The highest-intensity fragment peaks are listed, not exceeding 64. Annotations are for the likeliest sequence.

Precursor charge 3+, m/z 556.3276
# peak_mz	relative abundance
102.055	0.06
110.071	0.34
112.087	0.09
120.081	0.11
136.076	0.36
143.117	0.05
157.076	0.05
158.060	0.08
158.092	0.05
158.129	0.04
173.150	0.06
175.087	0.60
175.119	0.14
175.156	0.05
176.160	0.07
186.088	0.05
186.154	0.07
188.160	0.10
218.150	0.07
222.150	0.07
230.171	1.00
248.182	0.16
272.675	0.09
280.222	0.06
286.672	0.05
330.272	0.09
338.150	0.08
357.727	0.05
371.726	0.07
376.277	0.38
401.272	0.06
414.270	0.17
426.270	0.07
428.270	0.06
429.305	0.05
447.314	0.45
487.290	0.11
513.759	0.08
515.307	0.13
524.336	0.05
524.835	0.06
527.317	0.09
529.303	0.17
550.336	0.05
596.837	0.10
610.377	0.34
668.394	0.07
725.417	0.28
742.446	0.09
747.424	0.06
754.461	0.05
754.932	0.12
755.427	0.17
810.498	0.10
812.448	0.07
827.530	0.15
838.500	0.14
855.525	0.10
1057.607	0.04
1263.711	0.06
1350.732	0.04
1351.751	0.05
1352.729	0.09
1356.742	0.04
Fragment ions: y1 (376.28), y2 (447.31), y3 (610.38), y4 (812.45), b2++ (222.15), b3++ (286.67), b5 (742.45), b5++ (371.73), b6 (855.53), b6++ (428.27), b7 (1057.61), b7++ (529.30), y2-H2O (429.31), b2-NH3 (426.27), b4-NH3 (668.39), b5-NH3 (725.42), b6-NH3 (838.50), a6 (827.53), immonium E (102.06), immonium R-NH3 (112.09), immonium Y (136.08), cleaved tag (230.17)
Proposed peptide: (+229.16)-GREIGLW(+15.99)YAK(+229.16)
Posterior probability: 0.90
PTMs: a TMT 6/10/11-plex tag on the N-terminus, oxidation on W7 and a TMT 6/10/11-plex tag on K10
Formula: C72[13C]8H125N17[15N]2O19
Explained intensity: 50%
Backbone bonds with an ion: 7 of 9
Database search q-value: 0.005

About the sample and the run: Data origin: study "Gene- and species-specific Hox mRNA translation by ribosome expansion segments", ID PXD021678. Organism(s): Mus musculus. The study asks how a stem-loop in the 5' UTR of mouse Hoxa9 mRNA recruits ribosomes through rRNA expansion segment ES9S. RNA-protein complexes were pulled down with 4xS1m-aptamer fusion RNAs (Hoxa9 elements P3 and P4 in C3H/10T1/2 cell lysate; Hoxa9 IRES180 and an unrelated viral IRES in E11.5 embryo lysate) against an aptamer-only control, and quantified by TMT 6plex. Sample conditions: strain: C3H/10T1/2; material: cell lysate; extract: 4xS1m aptamer RNA pulldown, RNase A eluate. Protease for the digest: trypsin. Mass spectrometer: LTQ Orbitrap Elite. Fragmentation method: HCD.